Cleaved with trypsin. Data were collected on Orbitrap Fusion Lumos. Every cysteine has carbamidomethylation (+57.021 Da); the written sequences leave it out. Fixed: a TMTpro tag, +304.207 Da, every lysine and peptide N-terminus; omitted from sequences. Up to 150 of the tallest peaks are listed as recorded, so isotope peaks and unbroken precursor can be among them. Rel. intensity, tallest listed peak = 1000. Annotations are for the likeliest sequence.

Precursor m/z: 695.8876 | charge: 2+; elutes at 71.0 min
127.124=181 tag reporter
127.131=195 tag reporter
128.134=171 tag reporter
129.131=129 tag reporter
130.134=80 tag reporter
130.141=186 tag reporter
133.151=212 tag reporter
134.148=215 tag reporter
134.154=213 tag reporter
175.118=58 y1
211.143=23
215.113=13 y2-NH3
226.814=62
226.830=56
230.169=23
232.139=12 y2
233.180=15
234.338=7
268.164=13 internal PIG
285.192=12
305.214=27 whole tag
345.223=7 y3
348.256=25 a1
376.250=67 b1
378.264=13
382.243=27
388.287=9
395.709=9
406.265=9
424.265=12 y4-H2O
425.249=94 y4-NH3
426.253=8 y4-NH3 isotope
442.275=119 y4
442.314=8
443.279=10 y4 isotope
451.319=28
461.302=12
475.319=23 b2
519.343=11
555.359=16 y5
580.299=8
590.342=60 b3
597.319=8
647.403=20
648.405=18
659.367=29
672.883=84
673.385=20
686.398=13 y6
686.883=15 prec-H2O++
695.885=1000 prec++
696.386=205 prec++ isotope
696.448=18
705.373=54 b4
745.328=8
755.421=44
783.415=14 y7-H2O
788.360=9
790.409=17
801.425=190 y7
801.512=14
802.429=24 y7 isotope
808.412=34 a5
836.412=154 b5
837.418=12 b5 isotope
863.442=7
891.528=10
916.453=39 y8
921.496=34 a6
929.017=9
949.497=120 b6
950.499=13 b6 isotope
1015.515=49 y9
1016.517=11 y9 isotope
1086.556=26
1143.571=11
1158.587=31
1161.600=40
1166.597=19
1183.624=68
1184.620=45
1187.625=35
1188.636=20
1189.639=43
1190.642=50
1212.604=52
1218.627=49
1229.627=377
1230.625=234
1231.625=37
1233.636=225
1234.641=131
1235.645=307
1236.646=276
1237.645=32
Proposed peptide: AVDS(fo)MIPIGR - 0.90
Modifications: formylation on S4 | Chemical formula: C54[13C]7H104N14[15N]2O18S | Calculated monoisotopic mass: 1389.7611 Da | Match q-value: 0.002 | Observed mass: 1389.761 Da